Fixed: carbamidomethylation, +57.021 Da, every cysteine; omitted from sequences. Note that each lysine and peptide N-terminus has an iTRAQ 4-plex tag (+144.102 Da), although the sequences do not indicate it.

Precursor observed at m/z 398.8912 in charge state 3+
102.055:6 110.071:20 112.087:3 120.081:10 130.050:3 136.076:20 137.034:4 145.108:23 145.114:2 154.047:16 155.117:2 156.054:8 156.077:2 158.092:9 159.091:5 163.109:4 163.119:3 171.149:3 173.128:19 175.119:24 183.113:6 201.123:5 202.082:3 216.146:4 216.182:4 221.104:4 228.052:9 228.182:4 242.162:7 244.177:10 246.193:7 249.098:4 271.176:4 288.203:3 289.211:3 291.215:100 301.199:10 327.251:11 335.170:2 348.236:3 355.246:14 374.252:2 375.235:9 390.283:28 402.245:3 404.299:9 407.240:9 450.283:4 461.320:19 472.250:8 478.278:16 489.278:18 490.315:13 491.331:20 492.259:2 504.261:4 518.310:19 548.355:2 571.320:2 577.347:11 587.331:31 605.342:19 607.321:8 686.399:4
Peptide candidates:
  VYAEVNSLR [0.99]
Formula: C50[13C]3H87N14[15N]O16
Taxon: Mus musculus
Neutral mass: 1193.652 Da
Order taken from the database: none
Annotated peaks: y1 at 175.119; y2 at 288.203; y3 at 375.235; y4 at 489.278; b1 at 244.177; b2 at 407.240; b3 at 478.278; b4 at 607.321; y1-NH3 at 158.092; y2-NH3 at 271.176; y4-NH3 at 472.250; y5-NH3 at 571.320; a1 at 216.182; a3 at 450.283; Imm-E at 102.055; Imm-R-NH3 at 112.087; Imm-Y at 136.076; intact tag at 145.108

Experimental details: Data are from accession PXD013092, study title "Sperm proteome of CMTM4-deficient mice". Origin (species): Mus musculus. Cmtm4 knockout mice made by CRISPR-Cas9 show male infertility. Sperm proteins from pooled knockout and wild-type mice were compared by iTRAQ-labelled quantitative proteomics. Sample details: material: sperm; itraq mix: Cmtm4 knockout and wild type. The digestion used trypsin. Instrument | Q Exactive.